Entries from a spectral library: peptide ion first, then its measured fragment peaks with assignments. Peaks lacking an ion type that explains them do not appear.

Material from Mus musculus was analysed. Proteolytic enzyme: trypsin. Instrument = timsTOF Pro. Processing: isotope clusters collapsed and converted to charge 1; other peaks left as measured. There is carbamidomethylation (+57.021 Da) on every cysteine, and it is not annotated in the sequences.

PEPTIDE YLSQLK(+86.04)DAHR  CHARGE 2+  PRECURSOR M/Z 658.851
249.161 13 a2
277.154 16 b2
312.177 12 y2
364.186 11 b3
474.234 15 b4-H2O
498.238 39 y4
605.322 17 b5
712.373 104 y5
825.455 48 y6
936.493 13 y7-NH3
953.519 40 y7
1040.547 228 y8
1153.630 28 y9
1316.695 999 prec
Est. probability: 0.90

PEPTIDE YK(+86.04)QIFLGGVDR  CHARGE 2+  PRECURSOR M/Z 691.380
350.208 26 a2
361.176 15 b2-NH3
378.203 115 b2
446.237 16 y4
506.261 111 b3
591.349 13 a4
616.342 61 y6
619.346 77 b4
763.411 197 y7
879.499 49 b6
936.520 11 b7
987.529 22 y9-NH3
1004.555 270 y9
1201.658 11 y10-NH3
1218.686 62 y10
1381.752 999 prec
Est. probability: 0.90